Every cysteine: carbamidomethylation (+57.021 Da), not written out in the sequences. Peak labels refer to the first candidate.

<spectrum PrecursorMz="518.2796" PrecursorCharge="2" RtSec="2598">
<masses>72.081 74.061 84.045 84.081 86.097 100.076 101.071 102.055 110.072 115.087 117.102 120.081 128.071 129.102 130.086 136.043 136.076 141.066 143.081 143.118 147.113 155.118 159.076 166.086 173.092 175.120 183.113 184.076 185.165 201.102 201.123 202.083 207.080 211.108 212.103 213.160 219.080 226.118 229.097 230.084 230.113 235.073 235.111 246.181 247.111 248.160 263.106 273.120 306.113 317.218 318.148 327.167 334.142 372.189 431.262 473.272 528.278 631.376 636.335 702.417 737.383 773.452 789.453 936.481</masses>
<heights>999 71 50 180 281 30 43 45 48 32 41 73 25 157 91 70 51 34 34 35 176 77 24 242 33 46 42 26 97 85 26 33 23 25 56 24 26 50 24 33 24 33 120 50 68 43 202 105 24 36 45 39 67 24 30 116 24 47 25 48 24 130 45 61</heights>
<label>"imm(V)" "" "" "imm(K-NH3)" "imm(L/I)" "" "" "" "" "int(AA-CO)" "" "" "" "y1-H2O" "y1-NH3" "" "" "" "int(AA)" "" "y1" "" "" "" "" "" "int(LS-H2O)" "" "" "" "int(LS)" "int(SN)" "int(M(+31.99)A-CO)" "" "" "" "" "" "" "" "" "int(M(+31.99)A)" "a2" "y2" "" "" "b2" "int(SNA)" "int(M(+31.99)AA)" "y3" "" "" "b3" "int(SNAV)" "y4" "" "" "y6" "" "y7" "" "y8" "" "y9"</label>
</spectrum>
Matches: {"VM(+31.99)AALSNAVK": "90%"}
Calculated monoisotopic mass: 1034.5430 Da | Bonds covered: 8 of 9 | Protein: Hemoglobin alpha, subunit D (HBAD, A0A674HCY7) | Residues: 62-71 | Organism: Taeniopygia guttata | Measured neutral mass: 1034.545 Da | Order not shown by the fragments: L5-S6

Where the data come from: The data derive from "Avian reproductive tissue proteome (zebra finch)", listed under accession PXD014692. In terms of species, the sample is from Taeniopygia guttata. Conditions of this sample: run type: fraction series; extract: RIPA buffer protein extract, SDS-PAGE in-gel tryptic digest. Peptides were generated by digestion with trypsin. Peptides were fragmented with HCD and the spectra were recorded on Q Exactive.